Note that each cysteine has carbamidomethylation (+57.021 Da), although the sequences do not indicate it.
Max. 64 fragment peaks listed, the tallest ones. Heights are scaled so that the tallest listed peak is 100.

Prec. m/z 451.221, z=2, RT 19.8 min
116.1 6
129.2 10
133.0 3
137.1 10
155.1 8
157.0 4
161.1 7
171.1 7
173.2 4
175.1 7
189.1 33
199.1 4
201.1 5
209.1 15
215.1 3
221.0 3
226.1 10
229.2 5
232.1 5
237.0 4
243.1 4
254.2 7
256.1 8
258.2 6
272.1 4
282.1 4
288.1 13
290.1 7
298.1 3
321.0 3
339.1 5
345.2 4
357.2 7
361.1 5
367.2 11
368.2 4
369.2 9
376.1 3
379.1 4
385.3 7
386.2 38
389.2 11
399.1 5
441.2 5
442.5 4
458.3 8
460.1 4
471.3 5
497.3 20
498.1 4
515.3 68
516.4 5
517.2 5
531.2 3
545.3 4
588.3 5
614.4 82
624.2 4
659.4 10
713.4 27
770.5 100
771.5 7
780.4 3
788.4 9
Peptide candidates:
* MGVVECAK(+8.01) (99%)
Matched intensity: 64%
Source protein: Proliferation-associated protein 2G4 (PA2G4, Q9UQ80)
Organism: Homo sapiens
Neutral mass: 900.427 Da
Order taken from the database: none
Marked peaks:
116.1 6 ?
129.2 10 ?
133.0 3 ?
137.1 10 y1-H2O
155.1 8 y1
157.0 4 ?
161.1 7 a2
171.1 7 b2-H2O
173.2 4 ?
175.1 7 ?
189.1 33 b2
199.1 4 ?
201.1 5 ?
209.1 15 y2-NH3
215.1 3 ?
221.0 3 ?
226.1 10 y2
229.2 5 ?
232.1 5 ?
237.0 4 ?
243.1 4 ?
254.2 7 ?
256.1 8 ?
258.2 6 ?
272.1 4 ?
282.1 4 ?
288.1 13 b3
290.1 7 ?
298.1 3 ?
321.0 3 ?
339.1 5 ?
345.2 4 ?
357.2 7 ?
361.1 5 ?
367.2 11 ?
368.2 4 ?
369.2 9 b4-H2O or y3-NH3
376.1 3 ?
379.1 4 ?
385.3 7 ?
386.2 38 y3
389.2 11 ?
399.1 5 ?
441.2 5 ?
442.5 4 ?
458.3 8 ?
460.1 4 ?
471.3 5 ?
497.3 20 y4-H2O
498.1 4 ?
515.3 68 y4
516.4 5 ?
517.2 5 ?
531.2 3 ?
545.3 4 ?
588.3 5 ?
614.4 82 y5
624.2 4 ?
659.4 10 ?
713.4 27 y6
770.5 100 y7
771.5 7 y7 isotope
780.4 3 ?
788.4 9 ?

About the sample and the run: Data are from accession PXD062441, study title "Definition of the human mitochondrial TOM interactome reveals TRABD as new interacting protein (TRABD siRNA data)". The sample material stems from Homo sapiens. Sample details: strain: HEK293 Flp-In T-REx; material: whole cell lysate; medium: SILAC DMEM high glucose with 10% dialyzed FBS; time: 72 h after siRNA transfection; silac mix: TRABD siRNA versus non-targeting siRNA. The digest was prepared with trypsin. Acquisition details: instrument Orbitrap Ascend, fragmentation HCD. Fragment tolerance: 0.5 m/z.